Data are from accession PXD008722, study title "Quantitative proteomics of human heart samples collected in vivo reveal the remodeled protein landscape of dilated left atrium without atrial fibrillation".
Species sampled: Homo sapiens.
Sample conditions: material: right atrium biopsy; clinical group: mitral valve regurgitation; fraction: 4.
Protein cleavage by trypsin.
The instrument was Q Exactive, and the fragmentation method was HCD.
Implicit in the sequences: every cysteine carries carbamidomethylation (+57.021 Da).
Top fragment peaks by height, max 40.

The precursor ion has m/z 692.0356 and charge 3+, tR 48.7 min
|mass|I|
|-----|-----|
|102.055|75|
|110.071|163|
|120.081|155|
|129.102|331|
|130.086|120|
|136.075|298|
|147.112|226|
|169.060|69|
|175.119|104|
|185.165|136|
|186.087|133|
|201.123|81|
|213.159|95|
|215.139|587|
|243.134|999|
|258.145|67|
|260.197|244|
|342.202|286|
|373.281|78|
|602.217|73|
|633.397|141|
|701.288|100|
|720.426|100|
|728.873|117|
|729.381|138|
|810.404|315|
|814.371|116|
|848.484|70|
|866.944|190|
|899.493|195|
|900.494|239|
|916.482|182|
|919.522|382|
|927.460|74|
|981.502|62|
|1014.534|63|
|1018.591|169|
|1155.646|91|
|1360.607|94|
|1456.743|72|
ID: IEVLYGDEHVAQSPYILK
Probability correct: 99%
Modifications: none
Molecular formula: C96H148N22O29
Precursor mass error: +3.2 ppm
Matched intensity: 78%
Bonds covered: 13 of 17
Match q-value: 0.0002
From protein: Protein O-glucosyltransferase 3 (POGLUT3, Q7Z4H8)
Position in protein: 116-133
Taxon: Homo sapiens
Annotation: 243.134 is b2 | 215.139 is a2 | 919.522 is y8 | 129.102 is y1-H2O | 810.404 is y14^2 | 136.075 is imm. Y | 342.202 is b3 | 260.197 is y2 | 147.112 is y1 | 866.944 is y15^2 | 916.482 is y16^2 | 1018.591 is y9 | 110.071 is imm. H | 633.397 is y5 | 729.381 is y13^2 isotope | 185.165 is internal-VL-CO | 130.086 is y1-NH3 | 728.873 is y13^2 | 720.426 is y6 | 213.159 is internal-VL | 1155.646 is y10 | 373.281 is y3 | 102.055 is imm. E | 1456.743 is y13 | 848.484 is y7